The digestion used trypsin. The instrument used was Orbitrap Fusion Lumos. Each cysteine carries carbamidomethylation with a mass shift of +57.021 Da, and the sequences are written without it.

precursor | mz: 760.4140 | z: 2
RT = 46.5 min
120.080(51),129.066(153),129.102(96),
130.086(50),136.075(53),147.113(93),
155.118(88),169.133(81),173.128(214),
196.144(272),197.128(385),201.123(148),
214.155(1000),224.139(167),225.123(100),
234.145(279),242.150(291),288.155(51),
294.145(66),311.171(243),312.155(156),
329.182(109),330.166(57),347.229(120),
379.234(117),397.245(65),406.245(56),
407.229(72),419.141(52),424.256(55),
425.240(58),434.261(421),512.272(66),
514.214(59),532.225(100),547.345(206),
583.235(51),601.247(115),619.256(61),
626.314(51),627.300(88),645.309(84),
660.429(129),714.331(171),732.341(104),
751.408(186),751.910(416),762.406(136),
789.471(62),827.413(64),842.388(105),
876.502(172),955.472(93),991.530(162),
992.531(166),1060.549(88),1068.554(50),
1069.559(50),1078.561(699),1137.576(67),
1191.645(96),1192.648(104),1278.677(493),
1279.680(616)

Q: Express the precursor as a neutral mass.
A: The m/z less the proton mass (1.00728), all multiplied by 2, is 1518.813 Da.

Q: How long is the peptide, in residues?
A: The peptide is 14 residues long.

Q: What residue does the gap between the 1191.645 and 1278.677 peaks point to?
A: A difference of 87.032 is observed; it matches serine (S), residue mass 87.032.

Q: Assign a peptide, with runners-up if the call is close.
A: QISISDSELLSLSK
Match confidence: 99%

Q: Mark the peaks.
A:
y1 +K: 147.113
y2 +S: 234.145
y3 +L: 347.229
y4 +S: 434.261
y5 +L: 547.345
y6 +L: 660.429
y7 +E: 789.471
y8 +S: 876.502
y9 +D: 991.530
y10 +S: 1078.561
y11 +I: 1191.645
y12 +S: 1278.677
b2 +QI: 242.150
b3 +S: 329.182
y1-H2O: 129.102
y1-NH3: 130.086
y10-H2O: 1060.549
b2-H2O: 224.139
b2-NH3: 225.123
b3-H2O: 311.171
b3-NH3: 312.155
b4-H2O: 424.256
b4-NH3: 425.240
b5-NH3: 512.272
b6-H2O: 626.314
b6-NH3: 627.300
b7-NH3: 714.331
b8-H2O: 842.388
b9-H2O: 955.472
b10-H2O: 1068.554
a2: 214.155
parent-H2O²⁺: 751.408
int IS-CO: 173.128
int IS: 201.123
int SIS: 288.155
int SEL: 330.166
int SDSE: 419.141
y9 M+1: 992.531
b10-H2O M+1: 1069.559
y11 M+1: 1192.648
y12 M+1: 1279.680

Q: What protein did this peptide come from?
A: Peptidase M48 family protein (CTM62_08605, A0A2D3L898), residues 33 to 46.

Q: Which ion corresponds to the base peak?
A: The annotation at m/z 214.155 is a2, which stands for the first 2 residues (QI), charge 1+, minus CO.